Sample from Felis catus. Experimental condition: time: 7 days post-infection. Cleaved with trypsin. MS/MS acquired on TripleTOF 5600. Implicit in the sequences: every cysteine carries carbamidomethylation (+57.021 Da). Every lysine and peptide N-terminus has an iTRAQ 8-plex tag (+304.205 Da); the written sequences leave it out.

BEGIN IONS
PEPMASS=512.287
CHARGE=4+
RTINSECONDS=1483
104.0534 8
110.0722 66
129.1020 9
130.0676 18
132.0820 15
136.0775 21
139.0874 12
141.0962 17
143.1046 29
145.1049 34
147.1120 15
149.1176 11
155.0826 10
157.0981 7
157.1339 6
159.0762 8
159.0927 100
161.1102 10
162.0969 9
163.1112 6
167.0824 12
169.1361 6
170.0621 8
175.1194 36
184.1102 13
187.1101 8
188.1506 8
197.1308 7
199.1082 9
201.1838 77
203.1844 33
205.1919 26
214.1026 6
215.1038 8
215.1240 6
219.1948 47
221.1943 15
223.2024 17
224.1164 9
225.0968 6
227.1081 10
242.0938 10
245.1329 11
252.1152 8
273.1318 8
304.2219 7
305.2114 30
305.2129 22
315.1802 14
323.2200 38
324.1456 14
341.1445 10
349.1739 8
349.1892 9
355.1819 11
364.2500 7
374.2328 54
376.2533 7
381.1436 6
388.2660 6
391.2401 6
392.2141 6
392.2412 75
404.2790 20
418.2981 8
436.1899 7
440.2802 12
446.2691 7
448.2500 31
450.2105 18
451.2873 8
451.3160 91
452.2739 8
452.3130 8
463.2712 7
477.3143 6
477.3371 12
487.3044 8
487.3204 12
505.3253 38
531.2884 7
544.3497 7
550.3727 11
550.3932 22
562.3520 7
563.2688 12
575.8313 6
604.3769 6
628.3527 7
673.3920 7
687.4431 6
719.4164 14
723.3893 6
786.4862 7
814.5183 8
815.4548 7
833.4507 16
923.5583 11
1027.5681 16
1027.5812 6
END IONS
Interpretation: SIVDNWPENHVK
Match probability: 99%
Close rivals: nothing close
Modified residues: only the fixed ones; Calculated mass: 2045.1155 Da; Explained intensity: 31%; Bonds covered: 8 of 11; Measured neutral mass: 2045.119 Da
Annotation: immonium H 110.0722 | immonium W 159.0927 | tag ion 305.2114 | int. PEN 341.1445 | a1 364.2500 | b1 392.2412 | y1 451.3160 | a2 477.3371 | b2-H2O 487.3204 | b2 505.3253 | y2 550.3932 | y3 687.4431 | b4 719.4164 | b5-H2O 815.4548 | b5 833.4507 | y6 1027.5812